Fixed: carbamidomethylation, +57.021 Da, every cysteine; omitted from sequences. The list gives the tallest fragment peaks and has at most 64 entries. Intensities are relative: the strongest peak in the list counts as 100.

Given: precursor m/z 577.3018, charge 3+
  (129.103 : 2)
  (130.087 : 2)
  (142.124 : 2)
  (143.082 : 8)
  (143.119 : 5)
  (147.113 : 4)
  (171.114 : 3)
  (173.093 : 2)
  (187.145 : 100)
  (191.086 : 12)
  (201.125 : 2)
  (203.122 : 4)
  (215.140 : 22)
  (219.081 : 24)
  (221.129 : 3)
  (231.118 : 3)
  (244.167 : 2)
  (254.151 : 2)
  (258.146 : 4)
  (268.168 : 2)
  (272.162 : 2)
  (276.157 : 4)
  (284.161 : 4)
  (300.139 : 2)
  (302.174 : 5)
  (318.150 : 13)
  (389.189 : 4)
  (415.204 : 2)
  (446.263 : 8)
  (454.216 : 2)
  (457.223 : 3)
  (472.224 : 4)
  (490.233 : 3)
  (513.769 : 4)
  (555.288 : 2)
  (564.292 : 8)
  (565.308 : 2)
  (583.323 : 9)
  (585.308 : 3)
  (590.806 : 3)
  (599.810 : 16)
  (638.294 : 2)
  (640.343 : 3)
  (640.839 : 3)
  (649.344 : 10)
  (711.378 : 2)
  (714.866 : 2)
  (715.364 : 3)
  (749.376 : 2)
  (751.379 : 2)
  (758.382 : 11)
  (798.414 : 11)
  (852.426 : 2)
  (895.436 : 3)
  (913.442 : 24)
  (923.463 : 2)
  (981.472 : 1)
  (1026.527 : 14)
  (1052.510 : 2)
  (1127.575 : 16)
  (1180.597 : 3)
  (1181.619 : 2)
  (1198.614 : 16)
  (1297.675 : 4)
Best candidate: TLSMVATIDSQHGIEK
Confidence: secure
Modifications: none
Chemical formula: C73H124N20O26S
Precursor mass error: +6.9 ppm
Taxon: Homo sapiens
Residues the ladder does not order: T1-L2, G13-I14
Peak labels:
  (129.103 : 2) y1-18
  (130.087 : 2) y1-17
  (142.124 : 2) ?
  (143.082 : 8) ?
  (143.119 : 5) VA-28 internal
  (147.113 : 4) y1
  (171.114 : 3) VA internal
  (173.093 : 2) AT internal
  (187.145 : 100) a2
  (191.086 : 12) SM-28 internal
  (201.125 : 2) LS internal
  (203.122 : 4) MV-28 internal
  (215.140 : 22) b2
  (219.081 : 24) SM internal
  (221.129 : 3) ?
  (231.118 : 3) MV internal
  (244.167 : 2) ?
  (254.151 : 2) VAT-18 internal
  (258.146 : 4) y2-18
  (268.168 : 2) ?
  (272.162 : 2) VAT internal
  (276.157 : 4) y2
  (284.161 : 4) b3-18
  (300.139 : 2) SMV-18 internal
  (302.174 : 5) b3
  (318.150 : 13) SMV internal
  (389.189 : 4) SMVA internal
  (415.204 : 2) b4-18
  (446.263 : 8) y4
  (454.216 : 2) ?
  (457.223 : 3) y8^2+
  (472.224 : 4) ?
  (490.233 : 3) ?
  (513.769 : 4) y9^2+
  (555.288 : 2) y10-18^2+
  (564.292 : 8) y10^2+
  (565.308 : 2) y5-18
  (583.323 : 9) y5
  (585.308 : 3) b6-18
  (590.806 : 3) y11-18^2+
  (599.810 : 16) y11^2+
  (638.294 : 2) ?
  (640.343 : 3) y12-18^2+
  (640.839 : 3) y12-18^2+ isotope
  (649.344 : 10) y12^2+
  (711.378 : 2) y6
  (714.866 : 2) y13^2+
  (715.364 : 3) y13^2+ isotope
  (749.376 : 2) y14-18^2+
  (751.379 : 2) ?
  (758.382 : 11) y14^2+
  (798.414 : 11) y7
  (852.426 : 2) ?
  (895.436 : 3) y8-18
  (913.442 : 24) y8
  (923.463 : 2) ?
  (981.472 : 1) ?
  (1026.527 : 14) y9
  (1052.510 : 2) ?
  (1127.575 : 16) y10
  (1180.597 : 3) y11-18
  (1181.619 : 2) ?
  (1198.614 : 16) y11
  (1297.675 : 4) y12

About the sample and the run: The biological source of the sample is Homo sapiens. How were the ions fragmented? By HCD.